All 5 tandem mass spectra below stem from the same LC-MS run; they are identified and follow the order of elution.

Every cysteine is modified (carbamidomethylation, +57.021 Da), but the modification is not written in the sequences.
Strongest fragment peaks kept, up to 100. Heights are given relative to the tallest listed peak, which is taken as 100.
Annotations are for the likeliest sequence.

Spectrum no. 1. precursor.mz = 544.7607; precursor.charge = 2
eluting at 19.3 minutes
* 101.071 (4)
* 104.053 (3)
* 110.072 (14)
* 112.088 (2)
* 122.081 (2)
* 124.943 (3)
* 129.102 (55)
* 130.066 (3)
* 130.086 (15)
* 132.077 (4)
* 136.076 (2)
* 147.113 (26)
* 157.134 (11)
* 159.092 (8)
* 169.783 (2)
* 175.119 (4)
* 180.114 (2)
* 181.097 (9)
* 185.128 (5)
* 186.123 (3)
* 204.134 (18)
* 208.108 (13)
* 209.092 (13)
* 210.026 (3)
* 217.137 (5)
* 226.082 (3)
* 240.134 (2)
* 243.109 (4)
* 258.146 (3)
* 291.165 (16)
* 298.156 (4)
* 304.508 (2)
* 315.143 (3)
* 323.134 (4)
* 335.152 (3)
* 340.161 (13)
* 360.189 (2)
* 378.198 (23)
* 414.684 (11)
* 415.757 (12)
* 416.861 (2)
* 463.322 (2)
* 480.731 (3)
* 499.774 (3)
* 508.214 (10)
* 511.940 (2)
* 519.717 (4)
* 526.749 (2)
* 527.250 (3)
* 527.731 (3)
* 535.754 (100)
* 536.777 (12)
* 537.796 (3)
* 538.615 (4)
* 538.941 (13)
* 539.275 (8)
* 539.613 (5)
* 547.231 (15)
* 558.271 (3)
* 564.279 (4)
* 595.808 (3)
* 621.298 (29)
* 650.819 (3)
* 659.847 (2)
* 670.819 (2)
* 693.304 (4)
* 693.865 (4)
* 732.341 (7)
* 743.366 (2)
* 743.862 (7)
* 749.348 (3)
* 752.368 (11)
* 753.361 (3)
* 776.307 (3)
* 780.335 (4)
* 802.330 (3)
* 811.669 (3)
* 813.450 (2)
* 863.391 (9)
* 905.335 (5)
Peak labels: 535.754 parent-H2O^2; 129.102 y1-H2O; 621.298 y6; 147.113 y1; 378.198 y4; 204.134 y2; 291.165 y3; 130.086 y1-NH3; 340.161 b3; 208.108 b2-H2O; 209.092 b2-NH3; 508.214 b5-NH3; 863.391 y8; 159.092 imm(W); 323.134 b3-NH3; 780.335 b7-H2O; 564.279 y5; 101.071 a1; 243.109 int(NQ); 693.304 b6-H2O; 186.123 y2-H2O; 480.731 y9^2; 749.348 y7; 360.189 y4-H2O
ID: QPNQGWSSGK
Est. probability: 99%

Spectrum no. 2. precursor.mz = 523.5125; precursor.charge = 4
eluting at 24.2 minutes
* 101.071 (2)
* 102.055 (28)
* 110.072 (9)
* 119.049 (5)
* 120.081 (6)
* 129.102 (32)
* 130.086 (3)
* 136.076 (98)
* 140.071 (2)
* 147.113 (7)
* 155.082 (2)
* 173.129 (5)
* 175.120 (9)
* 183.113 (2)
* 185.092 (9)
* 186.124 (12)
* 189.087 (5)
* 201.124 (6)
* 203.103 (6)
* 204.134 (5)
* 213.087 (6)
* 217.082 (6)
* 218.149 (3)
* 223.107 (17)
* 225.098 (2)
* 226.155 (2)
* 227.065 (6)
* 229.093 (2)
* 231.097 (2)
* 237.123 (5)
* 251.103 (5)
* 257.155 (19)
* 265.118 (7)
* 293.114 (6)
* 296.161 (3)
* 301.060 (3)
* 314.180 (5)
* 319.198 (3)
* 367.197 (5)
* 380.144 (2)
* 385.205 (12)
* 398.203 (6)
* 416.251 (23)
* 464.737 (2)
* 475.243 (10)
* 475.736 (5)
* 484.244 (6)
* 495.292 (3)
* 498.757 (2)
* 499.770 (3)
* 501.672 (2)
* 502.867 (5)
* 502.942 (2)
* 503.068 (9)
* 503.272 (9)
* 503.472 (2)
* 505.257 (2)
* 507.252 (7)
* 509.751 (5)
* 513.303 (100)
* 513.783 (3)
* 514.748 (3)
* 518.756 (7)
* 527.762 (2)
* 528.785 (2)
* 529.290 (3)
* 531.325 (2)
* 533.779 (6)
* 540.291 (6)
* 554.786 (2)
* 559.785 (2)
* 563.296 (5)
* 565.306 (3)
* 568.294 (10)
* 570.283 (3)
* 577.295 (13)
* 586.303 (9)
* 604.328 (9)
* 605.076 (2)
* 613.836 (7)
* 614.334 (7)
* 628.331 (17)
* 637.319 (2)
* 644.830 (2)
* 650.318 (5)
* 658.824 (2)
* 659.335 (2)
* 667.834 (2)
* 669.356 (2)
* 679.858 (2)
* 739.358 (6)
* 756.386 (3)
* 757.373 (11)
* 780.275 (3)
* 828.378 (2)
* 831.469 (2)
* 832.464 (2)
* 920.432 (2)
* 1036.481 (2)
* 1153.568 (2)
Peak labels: 513.303 y5; 136.076 imm(Y); 129.102 y1-H2O; 102.055 a1; 416.251 y4; 257.155 y5^2; 628.331 y6; 223.107 int(SY-CO); 577.295 b12-H2O^2; 186.124 int(GK); 757.373 y7; 586.303 b12^2; 147.113 y1; 265.118 int(YE-CO); 533.779 b11-H2O^2; 213.087 b2-H2O; 293.114 int(YE); 739.358 y7-H2O; 398.203 b4-H2O; 484.244 b10-H2O^2; 201.124 y2-NH3; 203.103 a2; 251.103 int(SY); 367.197 int(PPTA); 319.198 y3; 495.292 y5-H2O; 218.149 y2; 130.086 y1-NH3; 296.161 int(PPT); 920.432 y8; 226.155 int(KP); 380.144 int(SYE); 667.834 b13^2; 231.097 b2; 658.824 b13-H2O^2
ID: ETGKPKGDATVSYEDPPTAK
Est. probability: 90%

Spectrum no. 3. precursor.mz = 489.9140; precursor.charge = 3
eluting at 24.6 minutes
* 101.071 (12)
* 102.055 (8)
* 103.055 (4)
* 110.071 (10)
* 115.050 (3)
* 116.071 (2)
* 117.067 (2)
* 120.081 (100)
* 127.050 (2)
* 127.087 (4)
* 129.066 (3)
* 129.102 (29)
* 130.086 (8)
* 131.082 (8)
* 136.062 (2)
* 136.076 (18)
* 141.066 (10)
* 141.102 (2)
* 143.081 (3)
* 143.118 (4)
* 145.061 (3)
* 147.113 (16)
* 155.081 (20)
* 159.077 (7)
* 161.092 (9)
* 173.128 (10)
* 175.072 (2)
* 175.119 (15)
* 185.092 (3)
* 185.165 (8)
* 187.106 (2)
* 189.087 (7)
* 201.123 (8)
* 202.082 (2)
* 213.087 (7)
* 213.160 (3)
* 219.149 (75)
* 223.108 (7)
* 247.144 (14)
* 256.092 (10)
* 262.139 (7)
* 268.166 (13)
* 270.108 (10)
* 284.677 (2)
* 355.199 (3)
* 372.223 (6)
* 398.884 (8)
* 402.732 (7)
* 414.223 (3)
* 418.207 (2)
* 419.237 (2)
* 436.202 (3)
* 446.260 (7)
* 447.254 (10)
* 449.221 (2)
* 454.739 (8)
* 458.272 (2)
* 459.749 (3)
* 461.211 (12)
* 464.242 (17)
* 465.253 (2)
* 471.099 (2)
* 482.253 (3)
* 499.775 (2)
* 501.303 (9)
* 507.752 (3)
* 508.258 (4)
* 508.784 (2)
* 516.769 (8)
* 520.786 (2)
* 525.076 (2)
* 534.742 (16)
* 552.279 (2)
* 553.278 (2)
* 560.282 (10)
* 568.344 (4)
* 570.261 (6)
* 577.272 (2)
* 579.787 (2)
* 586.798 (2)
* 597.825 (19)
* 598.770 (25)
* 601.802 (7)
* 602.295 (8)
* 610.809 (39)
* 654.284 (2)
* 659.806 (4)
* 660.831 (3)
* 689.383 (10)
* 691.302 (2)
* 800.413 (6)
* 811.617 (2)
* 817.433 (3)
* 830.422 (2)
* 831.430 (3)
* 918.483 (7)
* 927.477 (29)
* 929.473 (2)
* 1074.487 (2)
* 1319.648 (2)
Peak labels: 120.081 imm(F); 219.149 a2; 610.809 y11^2; 129.102 y1-H2O; 147.113 y1; 247.144 b2; 101.071 imm(Q); 447.254 y4; 560.282 y10^2; 173.128 int(VT-CO); 689.383 y6; 161.092 int(TS-CO); 516.769 y9^2; 130.086 y1-NH3; 602.295 y11-NH3^2; 102.055 imm(E); 201.123 int(VT); 189.087 int(TS); 601.802 y11-H2O^2; 918.483 y8; 262.139 y2; 372.223 y3-H2O; 800.413 y7-NH3; 508.258 y9-NH3^2; 660.831 b12^2; 817.433 y7; 459.749 y8^2; 187.106 y3-NH3^2; 202.082 int(SN)
ID: FVTSNTQELGKDK at M+1
Est. probability: 90%

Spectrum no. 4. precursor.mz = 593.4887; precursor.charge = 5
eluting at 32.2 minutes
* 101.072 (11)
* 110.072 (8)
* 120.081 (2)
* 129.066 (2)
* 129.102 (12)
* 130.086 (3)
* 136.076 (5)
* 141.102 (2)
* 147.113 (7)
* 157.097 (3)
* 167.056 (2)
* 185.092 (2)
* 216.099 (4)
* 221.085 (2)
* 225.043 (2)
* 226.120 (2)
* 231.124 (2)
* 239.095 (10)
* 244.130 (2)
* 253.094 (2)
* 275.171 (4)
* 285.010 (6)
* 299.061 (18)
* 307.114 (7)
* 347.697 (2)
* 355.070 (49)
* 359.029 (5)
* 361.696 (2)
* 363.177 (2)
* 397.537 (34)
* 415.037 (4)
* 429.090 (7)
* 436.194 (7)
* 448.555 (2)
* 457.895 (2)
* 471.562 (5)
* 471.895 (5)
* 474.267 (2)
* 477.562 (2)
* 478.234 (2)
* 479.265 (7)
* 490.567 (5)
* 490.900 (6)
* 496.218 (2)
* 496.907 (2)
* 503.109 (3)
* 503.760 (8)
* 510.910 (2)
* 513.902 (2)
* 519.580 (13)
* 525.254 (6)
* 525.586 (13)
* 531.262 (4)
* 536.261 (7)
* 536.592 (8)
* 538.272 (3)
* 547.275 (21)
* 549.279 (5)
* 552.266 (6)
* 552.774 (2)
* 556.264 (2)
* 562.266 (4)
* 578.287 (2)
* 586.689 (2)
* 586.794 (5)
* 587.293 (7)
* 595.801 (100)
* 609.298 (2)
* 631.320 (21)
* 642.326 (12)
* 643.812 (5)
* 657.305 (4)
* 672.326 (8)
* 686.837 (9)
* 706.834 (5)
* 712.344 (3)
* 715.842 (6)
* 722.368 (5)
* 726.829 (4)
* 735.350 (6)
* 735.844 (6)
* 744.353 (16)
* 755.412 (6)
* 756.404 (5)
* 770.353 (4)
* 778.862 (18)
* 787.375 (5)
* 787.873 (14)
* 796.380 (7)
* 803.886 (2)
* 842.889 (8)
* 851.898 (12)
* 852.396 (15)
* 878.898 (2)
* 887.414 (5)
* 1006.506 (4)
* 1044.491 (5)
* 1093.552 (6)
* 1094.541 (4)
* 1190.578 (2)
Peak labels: 595.801 y12^2; 397.537 y12^3; 547.275 y11^2; 631.320 y13^2; 778.862 b15-H2O^2; 744.353 b14^2; 852.396 b16^2 iso1; 787.873 b15^2; 525.586 b15^3; 129.102 y1-H2O; 642.326 y6; 851.898 b16^2; 101.072 imm(Q); 686.837 y14-NH3^2; 110.072 imm(H); 503.760 y10^2; 842.889 b16-H2O^2; 672.326 b12^2; 147.113 y1; 436.194 int(PSGGH); 479.265 y5; 587.293 y12-NH3^2; 1093.552 y11; 755.412 y7; 735.844 b14-NH3^2; 715.842 b13^2; 735.350 b14-H2O^2; 586.794 b10^2; 887.414 b17^2; 136.076 imm(Y); 549.279 int(PSGGHL); 706.834 b13-H2O^2; 643.812 b11^2; 275.171 y3; 1006.506 y10; 216.099 int(SQ); 538.272 y11-H2O^2; 130.086 y1-NH3; 157.097 int(PS-CO); 185.092 int(PS); 120.081 imm(F); 244.130 b2; 129.066 int(GA); 363.177 b3-H2O; 878.898 b17-NH3^2; 448.555 b12^3; 253.094 int(HD); 578.287 b10-NH3^2; 477.562 b13^3; 496.218 b4; 361.696 b6^2; 226.120 b2-H2O; 609.298 b5
ID: DKHDLLQGHQNGSGSQAPSGGHLYGFGAK
Est. probability: 99%

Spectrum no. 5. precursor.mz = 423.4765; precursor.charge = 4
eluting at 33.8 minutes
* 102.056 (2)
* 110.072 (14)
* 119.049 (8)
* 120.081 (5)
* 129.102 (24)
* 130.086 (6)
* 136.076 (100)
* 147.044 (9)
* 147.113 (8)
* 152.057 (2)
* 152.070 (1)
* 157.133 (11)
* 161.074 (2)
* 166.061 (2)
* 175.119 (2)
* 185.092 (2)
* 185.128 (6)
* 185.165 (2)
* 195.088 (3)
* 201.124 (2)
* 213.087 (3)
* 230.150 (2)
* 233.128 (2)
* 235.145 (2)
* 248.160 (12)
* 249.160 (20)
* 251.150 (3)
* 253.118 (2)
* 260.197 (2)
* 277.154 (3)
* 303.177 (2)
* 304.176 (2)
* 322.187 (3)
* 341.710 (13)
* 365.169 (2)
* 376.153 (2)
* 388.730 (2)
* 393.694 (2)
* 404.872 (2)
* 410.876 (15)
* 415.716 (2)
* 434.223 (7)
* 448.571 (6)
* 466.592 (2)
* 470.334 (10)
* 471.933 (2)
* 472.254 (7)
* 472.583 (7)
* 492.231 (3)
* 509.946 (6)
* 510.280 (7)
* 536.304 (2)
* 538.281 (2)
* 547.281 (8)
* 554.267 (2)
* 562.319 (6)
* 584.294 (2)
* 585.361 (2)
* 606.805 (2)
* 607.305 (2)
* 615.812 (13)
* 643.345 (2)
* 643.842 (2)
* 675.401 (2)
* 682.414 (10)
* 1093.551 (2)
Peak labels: 136.076 imm(Y); 129.102 y1-H2O; 249.160 a2; 410.876 y11^3; 110.072 imm(H); 615.812 y11^2; 248.160 y2; 157.133 int(LA-CO); 147.113 y1; 547.281 y10^2; 510.280 y14^3 iso1; 472.254 y13^3; 434.223 y4; 130.086 y1-NH3; 509.946 y14^3; 448.571 y12^3; 562.319 y5; 185.128 int(LA); 277.154 b2; 322.187 int(AIH); 251.150 int(IH); 195.088 int(HG); 607.305 y11-H2O^2 iso1; 388.730 y7^2; 606.805 y11-H2O^2; 675.401 y6; 102.056 imm(E); 230.150 y2-H2O; 1093.551 y10; 538.281 y10-H2O^2
ID: YLAIHGMETLKGETK
Est. probability: 99%

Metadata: Species sampled: Homo sapiens. Experimental condition: strain: HEK293T; medium: DMEM with 10% fetal calf serum and 2 mM glutamine; method: Q Exactive, HCD, label-free. Proteolytic enzyme: trypsin. The fragmentation method was HCD.